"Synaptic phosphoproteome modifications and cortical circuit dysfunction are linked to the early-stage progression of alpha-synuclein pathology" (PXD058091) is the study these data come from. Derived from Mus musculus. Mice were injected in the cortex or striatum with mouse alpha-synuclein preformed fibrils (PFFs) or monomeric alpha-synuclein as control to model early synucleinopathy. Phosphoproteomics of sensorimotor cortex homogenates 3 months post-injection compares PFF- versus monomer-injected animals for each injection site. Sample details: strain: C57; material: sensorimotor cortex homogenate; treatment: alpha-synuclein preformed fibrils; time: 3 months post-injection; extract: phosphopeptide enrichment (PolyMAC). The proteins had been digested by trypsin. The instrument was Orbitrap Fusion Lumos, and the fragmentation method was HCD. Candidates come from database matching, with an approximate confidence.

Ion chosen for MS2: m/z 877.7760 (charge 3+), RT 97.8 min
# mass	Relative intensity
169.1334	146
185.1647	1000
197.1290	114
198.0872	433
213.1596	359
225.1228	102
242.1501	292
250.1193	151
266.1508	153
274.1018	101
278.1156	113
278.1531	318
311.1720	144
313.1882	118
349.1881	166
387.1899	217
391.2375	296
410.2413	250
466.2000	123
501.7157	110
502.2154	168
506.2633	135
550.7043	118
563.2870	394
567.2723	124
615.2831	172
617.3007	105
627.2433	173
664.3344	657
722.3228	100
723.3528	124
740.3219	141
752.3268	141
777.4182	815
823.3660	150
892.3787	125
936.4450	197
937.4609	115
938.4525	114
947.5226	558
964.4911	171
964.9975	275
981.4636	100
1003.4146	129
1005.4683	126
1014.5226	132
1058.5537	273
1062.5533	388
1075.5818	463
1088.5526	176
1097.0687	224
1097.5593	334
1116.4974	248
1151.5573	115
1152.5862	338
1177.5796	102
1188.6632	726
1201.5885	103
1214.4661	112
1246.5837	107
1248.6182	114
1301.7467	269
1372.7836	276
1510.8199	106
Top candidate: VLQS(ph)PVSSEDHAILQAVLTGDLMK, 99%
Theoretical neutral mass: 2630.3027 Da
Precursor error: +1.3 ppm
Intensity explained: 61%
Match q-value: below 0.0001
Measured neutral mass: 2630.306 Da
Residues whose order the peaks leave open: V1-L2, Q3-S4, P5-V6, S7-H11, A16-V17, M23-K24
Ion assignments: 169.13 -> int PV-CO, 185.16 -> a2, 197.13 -> int PV, 213.16 -> b2, 242.15 -> int LQ, 274.10 -> int TGD, 278.15 -> y2, 313.19 -> int LQA, 387.19 -> int LTGD, 391.24 -> y3, 410.24 -> b4-H3PO4, 506.26 -> y4, 563.29 -> y5, 664.33 -> y6, 722.32 -> b13²⁺, 777.42 -> y7, 947.52 -> y9, 964.49 -> y18²⁺, 965.00 -> y18²⁺ isotope, 1058.55 -> y10-NH3, 1062.55 -> y20²⁺, 1075.58 -> y10, 1097.07 -> y21-H3PO4²⁺, 1177.58 -> b22²⁺, 1188.66 -> y11, 1301.75 -> y12, 1372.78 -> y13